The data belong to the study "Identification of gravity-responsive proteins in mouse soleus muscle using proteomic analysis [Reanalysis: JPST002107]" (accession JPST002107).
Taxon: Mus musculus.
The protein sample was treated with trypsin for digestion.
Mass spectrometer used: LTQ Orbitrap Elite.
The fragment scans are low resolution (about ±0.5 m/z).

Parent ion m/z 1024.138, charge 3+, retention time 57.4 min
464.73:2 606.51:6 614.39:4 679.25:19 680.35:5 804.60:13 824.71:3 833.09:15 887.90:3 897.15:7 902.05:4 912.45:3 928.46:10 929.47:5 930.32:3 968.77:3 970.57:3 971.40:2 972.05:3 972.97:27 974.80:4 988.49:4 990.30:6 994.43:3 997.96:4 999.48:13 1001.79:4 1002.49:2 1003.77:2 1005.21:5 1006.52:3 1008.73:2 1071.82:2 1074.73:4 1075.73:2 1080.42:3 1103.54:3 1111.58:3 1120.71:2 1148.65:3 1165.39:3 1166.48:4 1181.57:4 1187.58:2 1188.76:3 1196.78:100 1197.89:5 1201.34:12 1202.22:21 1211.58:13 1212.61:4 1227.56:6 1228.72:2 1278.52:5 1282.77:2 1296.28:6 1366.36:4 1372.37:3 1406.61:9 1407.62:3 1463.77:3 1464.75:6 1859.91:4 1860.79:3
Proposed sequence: no peptide assigned